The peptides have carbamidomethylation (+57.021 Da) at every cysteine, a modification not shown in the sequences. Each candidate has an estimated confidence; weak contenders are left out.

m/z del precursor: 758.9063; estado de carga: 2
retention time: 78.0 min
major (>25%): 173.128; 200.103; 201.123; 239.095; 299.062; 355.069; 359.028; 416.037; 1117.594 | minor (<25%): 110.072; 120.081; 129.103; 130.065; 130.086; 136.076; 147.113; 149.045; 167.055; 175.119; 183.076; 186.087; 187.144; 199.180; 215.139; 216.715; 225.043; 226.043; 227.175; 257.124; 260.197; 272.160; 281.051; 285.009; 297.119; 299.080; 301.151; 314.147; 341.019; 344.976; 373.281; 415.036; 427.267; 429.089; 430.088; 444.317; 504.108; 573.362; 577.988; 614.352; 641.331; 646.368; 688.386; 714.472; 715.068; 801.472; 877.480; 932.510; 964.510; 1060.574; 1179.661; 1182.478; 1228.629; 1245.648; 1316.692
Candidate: TVAQGQMLDEALIK (99%)
Modified residues: none; Theoretical neutral mass: 1515.7967 Da; Precursor mass error: +0.9 ppm; Share of listed intensity explained: 39%; Cleavages seen: 12 of 13; Source protein: Adenylate kinase (A0A0F7STK4); Neutral mass: 1515.798 Da; Order not shown by the fragments: T1-V2
Fragment ions: 147.11 = y1, 260.20 = y2, 373.28 = y3, 444.32 = y4, 573.36 = y5, 688.39 = y6, 801.47 = y7, 932.51 = y8, 1060.57 = y9, 1117.59 = y10, 1245.65 = y11, 1316.69 = y12, 201.12 = b2, 272.16 = b3, 129.10 = y1-H2O, 130.09 = y1-NH3, 1228.63 = y11-NH3, 173.13 = a2, 257.12 = internal AQG, 314.15 = internal QGQ

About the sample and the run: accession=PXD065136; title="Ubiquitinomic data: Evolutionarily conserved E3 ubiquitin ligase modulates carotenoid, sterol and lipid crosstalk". Source species: Phaffia rhodozyma. Conditions of this sample: strain: CBS 6938; genotype: wild type; material: cells; time: 12 h culture; extract: K-ε-GG ubiquitin remnant peptide enrichment. Proteins were proteolysed with trypsin. Instrument = Q Exactive HF-X; fragmentation = HCD.